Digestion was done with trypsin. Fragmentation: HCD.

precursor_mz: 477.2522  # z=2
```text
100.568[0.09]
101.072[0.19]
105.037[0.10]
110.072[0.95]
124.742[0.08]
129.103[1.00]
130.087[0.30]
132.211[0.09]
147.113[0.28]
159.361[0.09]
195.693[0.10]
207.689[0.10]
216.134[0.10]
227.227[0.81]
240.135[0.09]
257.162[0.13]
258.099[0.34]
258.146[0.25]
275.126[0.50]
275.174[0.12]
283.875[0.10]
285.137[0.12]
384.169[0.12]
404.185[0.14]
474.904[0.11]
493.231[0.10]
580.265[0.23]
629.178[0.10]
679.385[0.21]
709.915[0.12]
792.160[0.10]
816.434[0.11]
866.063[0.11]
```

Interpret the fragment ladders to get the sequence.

The neutral mass of the precursor (m/z 477.2522, 2+) is 952.490 Da.

Beginning at water plus a proton (19.018), read the y ions from the C-terminus:
y1 147.113: +128.095 = K
y2 275.174: +128.061 = Q
y? 679.385: +404.211 = an open gap
y? 816.434: +137.049 = H
Last y ion to whole peptide (MH+): 137.06 = H

b series | from N-terminus | start H+ (1.007):
b2 275.126: +274.119 = a mass that would fit H + H
b4 493.231: +218.105 = possibly A + F
b5 580.265: +87.034 = S
Gap between the last b ion and the whole peptide (MH+, less water): 355.22 = an open gap

From b 580.265, y 275.174 and the neutral mass: 99.07 = V

Result: HH[gap 218.105]SVQK, incomplete where a mass is shown.

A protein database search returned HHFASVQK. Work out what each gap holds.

- FA: calculated 218.106, observed 218.105
Calculated mass 952.488 Da; observed 952.490 Da.

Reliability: secure
Fragment annotation: 147.113 is y1, 275.174 is y2, 679.385 is y6, 816.434 is y7, 275.126 is b2, 493.231 is b4, 580.265 is b5, 129.103 is y1-H2O, 130.087 is y1-NH3, 257.162 is y2-H2O, 258.146 is y2-NH3, 404.185 is b3-H2O, 285.137 is internal HF, 101.072 is imm Q, 110.072 is imm H